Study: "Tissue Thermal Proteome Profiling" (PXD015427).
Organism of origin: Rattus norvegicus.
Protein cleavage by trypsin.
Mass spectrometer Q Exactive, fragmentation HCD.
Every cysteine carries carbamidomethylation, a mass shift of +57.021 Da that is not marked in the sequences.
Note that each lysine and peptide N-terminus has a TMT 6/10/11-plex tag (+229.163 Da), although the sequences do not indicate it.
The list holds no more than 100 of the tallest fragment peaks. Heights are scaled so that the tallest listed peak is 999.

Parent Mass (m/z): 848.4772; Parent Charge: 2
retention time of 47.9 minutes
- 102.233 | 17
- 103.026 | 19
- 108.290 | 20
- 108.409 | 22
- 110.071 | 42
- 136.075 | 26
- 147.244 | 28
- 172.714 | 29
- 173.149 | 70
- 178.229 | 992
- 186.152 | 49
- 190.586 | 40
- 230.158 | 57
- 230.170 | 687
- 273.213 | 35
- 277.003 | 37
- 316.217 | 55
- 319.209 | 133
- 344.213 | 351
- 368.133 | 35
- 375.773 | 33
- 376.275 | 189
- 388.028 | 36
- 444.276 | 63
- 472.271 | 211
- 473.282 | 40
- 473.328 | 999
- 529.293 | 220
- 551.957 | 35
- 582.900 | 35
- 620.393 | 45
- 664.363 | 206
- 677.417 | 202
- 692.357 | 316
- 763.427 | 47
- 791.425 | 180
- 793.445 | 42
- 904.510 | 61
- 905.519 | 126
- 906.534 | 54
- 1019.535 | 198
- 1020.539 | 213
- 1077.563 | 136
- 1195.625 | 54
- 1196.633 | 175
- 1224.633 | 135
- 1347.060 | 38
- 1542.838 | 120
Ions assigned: 376.28 is y1, 473.33 is y2, 620.39 is y3, 677.42 is y4, 344.21 is b1, 472.27 is b2, 529.29 is b3, 692.36 is b4, 791.43 is b5, 904.51 is b6, 1019.54 is b7, 316.22 is a1, 444.28 is a2, 664.36 is a4, 763.43 is a5, 136.08 is Y immonium, 230.17 is cleaved tag, 1020.54 is b7 13C
Possible identities: {"NQGYVLDGFPK": "secure, 99%"}
PTMs: only the fixed ones
Theoretical neutral mass: 1694.9398 Da
Mass error: +0.1 ppm
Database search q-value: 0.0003
From protein: Adenylate kinase 7 (Ak7, A0ABK0LVX3)
Residues: 476-486
Organism: Rattus norvegicus
Precursor neutral mass: 1694.940 Da
Stretches of unproven order: none